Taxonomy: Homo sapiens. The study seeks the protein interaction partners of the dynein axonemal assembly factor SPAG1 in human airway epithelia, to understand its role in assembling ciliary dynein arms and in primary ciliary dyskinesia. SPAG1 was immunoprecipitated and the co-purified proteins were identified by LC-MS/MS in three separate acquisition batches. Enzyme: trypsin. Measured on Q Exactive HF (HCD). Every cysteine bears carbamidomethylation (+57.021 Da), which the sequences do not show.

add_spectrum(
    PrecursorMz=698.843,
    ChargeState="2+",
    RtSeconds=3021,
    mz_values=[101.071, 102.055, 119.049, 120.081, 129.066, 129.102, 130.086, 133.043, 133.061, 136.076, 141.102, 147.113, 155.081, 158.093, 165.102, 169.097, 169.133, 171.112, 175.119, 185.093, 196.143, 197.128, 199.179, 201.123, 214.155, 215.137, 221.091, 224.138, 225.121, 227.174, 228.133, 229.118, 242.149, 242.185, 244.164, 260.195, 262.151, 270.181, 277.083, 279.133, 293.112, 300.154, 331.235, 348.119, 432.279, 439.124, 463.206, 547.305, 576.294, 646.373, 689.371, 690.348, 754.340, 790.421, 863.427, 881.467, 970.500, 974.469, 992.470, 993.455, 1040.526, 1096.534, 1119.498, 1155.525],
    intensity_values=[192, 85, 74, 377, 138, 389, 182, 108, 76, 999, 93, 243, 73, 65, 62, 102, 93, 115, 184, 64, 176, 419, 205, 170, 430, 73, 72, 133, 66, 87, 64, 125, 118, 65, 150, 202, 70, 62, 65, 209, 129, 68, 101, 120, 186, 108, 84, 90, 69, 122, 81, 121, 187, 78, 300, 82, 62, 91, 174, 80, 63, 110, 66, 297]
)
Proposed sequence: QLYEGCVDTALK - very high
PTMs: only the fixed ones | Formula: C60H97N15O21S | Calculated monoisotopic mass: 1395.6704 Da | Cleavages seen: 9 of 11 | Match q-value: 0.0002 | Protein match: WD repeat-containing protein 35 (WDR35, Q9P2L0) | Taxon: Homo sapiens | Measured neutral mass: 1395.671 Da | Stretches of unproven order: Q1-L2, G5-C6
Explained peaks:
  147.11 y1
  260.20 y2
  331.24 y3
  432.28 y4
  547.31 y5
  646.37 y6
  863.43 y8
  992.47 y9
  1155.53 y10
  242.15 b2
  129.10 y1-H2O
  130.09 y1-NH3
  242.19 y2-H2O
  974.47 y9-H2O
  224.14 b2-H2O
  225.12 b2-NH3
  101.07 a1
  214.16 a2
  293.11 int(YE)
  102.06 immonium E
  133.04 immonium C(cam)
  136.08 immonium Y